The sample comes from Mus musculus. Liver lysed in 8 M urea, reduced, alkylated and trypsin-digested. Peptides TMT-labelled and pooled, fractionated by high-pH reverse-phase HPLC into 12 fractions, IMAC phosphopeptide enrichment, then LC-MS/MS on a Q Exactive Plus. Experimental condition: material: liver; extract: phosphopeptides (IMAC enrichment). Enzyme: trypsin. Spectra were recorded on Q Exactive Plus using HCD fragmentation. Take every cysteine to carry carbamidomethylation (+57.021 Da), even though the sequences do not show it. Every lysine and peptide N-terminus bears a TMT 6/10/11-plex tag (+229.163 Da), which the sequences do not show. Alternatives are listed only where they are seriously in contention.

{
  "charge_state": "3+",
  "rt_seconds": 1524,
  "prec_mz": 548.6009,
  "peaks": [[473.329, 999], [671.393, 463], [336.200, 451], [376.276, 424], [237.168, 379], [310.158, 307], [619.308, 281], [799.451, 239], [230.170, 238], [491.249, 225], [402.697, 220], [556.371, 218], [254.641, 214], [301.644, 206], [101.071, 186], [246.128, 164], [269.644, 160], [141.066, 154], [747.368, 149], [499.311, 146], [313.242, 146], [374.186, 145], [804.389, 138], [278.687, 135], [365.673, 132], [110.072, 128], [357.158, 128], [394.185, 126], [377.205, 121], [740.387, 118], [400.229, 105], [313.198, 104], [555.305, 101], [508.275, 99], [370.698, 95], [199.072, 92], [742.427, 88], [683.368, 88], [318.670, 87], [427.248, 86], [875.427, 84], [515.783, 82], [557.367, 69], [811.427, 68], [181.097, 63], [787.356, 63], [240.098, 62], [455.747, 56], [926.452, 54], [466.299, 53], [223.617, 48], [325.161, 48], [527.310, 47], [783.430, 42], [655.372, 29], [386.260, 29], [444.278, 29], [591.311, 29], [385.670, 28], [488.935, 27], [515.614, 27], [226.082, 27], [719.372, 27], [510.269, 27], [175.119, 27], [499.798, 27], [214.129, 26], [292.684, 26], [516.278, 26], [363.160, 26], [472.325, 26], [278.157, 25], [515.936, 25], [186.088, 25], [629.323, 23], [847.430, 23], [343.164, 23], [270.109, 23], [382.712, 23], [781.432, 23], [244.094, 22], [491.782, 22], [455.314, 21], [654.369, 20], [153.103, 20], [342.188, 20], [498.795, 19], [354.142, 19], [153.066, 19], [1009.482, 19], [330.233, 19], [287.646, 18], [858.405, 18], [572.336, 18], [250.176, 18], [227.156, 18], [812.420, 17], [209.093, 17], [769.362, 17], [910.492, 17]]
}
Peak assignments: 101.071 is imm(Q); 186.088 is int QG; 230.170 is intact tag; 237.168 is y(2)^2; 244.094 is int GAD; 278.687 is y(3)-98^2; 318.670 is y(3)-18^2; 336.200 is y(4)-98^2; 376.276 is y(1); 377.205 is b(1); 400.229 is y(6)-98^2; 427.248 is b(2)-64; 473.329 is y(2); 491.249 is b(2); 555.305 is b(3)-64; 556.371 is y(3)-98; 591.311 is a(3); 619.308 is b(3); 671.393 is y(4)-98; 683.368 is b(4)-64; 719.372 is a(4); 740.387 is b(5)-64; 742.427 is y(5)-98; 747.368 is b(4); 787.356 is b(5)-17; 799.451 is y(6)-98; 804.389 is b(5); 811.427 is b(6)-64; 847.430 is a(6); 858.405 is b(6)-17; 875.427 is b(6); 926.452 is b(7)-64
Peptide call: M(+15.99)NQQGADT(+79.97)PK, 99%
Mods: oxidation on M1 and phosphorylation on T8
Theoretical neutral mass: 1642.7792 Da
Matched intensity: 57%
Cleavages seen: 8 of 9
Protein's organism: Mus musculus
Precursor neutral mass: 1642.781 Da
Stretches of unproven order: D7-T8